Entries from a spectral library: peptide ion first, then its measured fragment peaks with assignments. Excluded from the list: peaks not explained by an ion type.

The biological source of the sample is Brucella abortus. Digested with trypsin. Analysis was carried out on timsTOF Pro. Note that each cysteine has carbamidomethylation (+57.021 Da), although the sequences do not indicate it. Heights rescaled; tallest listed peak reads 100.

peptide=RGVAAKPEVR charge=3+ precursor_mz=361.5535
- 199.108 [6.6] (int PE-28)
- 227.103 [5.4] (int PE)
- 257.162 [4.3] (y2-17)
- 274.188 [45.6] (y2)
- 285.204 [17.3] (a3)
- 295.186 [9.4] (b3-18)
- 296.173 [9.7] (b3-17)
- 313.199 [13.4] (b3)
- 326.172 [5.1] (int PEV)
- 356.240 [57.5] (a4)
- 366.221 [4.6] (b4-18)
- 367.208 [14.5] (b4-17)
- 384.235 [47.0] (b4)
- 385.221 [10.1] (y3-18)
- 403.232 [36.2] (y3)
- 427.278 [77.4] (a5)
- 438.243 [1.7] (b5-17)
- 455.259 [3.8] (y9-17^2)
- 455.274 [22.8] (b5)
- 483.256 [24.0] (y4-17)
- 500.283 [100.0] (y4)
- 566.347 [7.5] (b6-17)
- 583.365 [5.1] (b6)
- 628.375 [5.5] (y5)
- 699.414 [4.8] (y6)
Chance of being right: 0.99

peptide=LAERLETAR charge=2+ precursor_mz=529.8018
- 347.208 [1.6] (y3)
- 428.736 [1.2] (y7-18^2)
- 470.275 [2.4] (b4)
- 473.257 [1.1] (y8^2)
- 520.794 [2.7] (parent-18^2)
- 589.323 [1.7] (y5)
- 712.404 [1.3] (b6)
- 745.434 [3.7] (y6)
- 857.437 [2.5] (y7-17)
- 884.486 [2.3] (b8)
- 928.487 [4.0] (y8-17)
- 1058.597 [100.0] (parent)
Chance of being right: 0.99

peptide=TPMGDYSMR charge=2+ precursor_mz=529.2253
- 229.100 [2.6] (int PM)
- 306.158 [4.4] (y2)
- 312.138 [2.7] (b3-18)
- 387.173 [2.6] (b4)
- 520.222 [10.5] (parent-18^2)
- 556.256 [26.5] (y4)
- 653.266 [5.0] (y5-18)
- 671.284 [2.7] (y5)
- 711.281 [3.4] (y6-17)
- 728.303 [94.9] (y6)
- 859.344 [62.3] (y7)
- 956.395 [100.0] (y8)
- 1057.444 [55.1] (parent)
Chance of being right: 0.99

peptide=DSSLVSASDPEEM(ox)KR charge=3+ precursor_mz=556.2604
- 272.085 [8.9] (b3-18)
- 290.099 [9.9] (b3)
- 371.155 [5.1] (int ASDP)
- 385.170 [9.2] (b4-18)
- 460.706 [4.8] (y7^2)
- 461.209 [5.3] (y7^2+i)
- 504.229 [39.9] (y8^2)
- 515.290 [9.3] (y4-64)
- 539.744 [6.8] (y9^2)
- 574.755 [4.4] (y10-17^2)
- 583.261 [100.0] (y10^2)
- 624.294 [15.5] (y11-17^2)
- 644.337 [4.5] (y5-64)
- 741.383 [23.4] (y6-64)
- 776.369 [6.2] (y14^2)
- 805.390 [66.5] (y6)
- 920.410 [4.5] (y7)
- 1147.505 [4.7] (y10-18)
- 1264.581 [77.6] (y11)
- 1377.670 [26.0] (y12)
Chance of being right: 0.99

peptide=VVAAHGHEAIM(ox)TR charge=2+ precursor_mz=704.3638
- 270.180 [2.6] (b3)
- 341.219 [1.2] (b4)
- 423.200 [2.5] (y3)
- 437.220 [1.3] (y7^2)
- 450.285 [3.2] (a5)
- 478.278 [7.2] (b5)
- 517.289 [1.6] (b6-18)
- 525.256 [1.6] (y9-18^2)
- 534.264 [5.7] (y9^2)
- 535.303 [4.3] (b6)
- 536.281 [1.2] (y4)
- 537.775 [2.5] (y10-64^2)
- 543.329 [1.5] (y5-64)
- 569.766 [5.6] (y10^2)
- 607.328 [1.8] (y5)
- 622.828 [2.1] (y12-64^2)
- 654.831 [2.9] (y12^2)
- 695.848 [2.5] (parent-17^2)
- 736.375 [2.4] (y6)
- 801.408 [1.4] (b8)
- 809.429 [2.3] (y7-64)
- 866.450 [8.6] (y8-64)
- 873.429 [3.6] (y7)
- 912.444 [1.2] (y8-18)
- 930.451 [5.7] (y8)
- 985.520 [2.4] (b10)
- 1067.505 [1.3] (y9)
- 1209.581 [16.3] (y11)
- 1407.716 [100.0] (parent)
Chance of being right: 0.99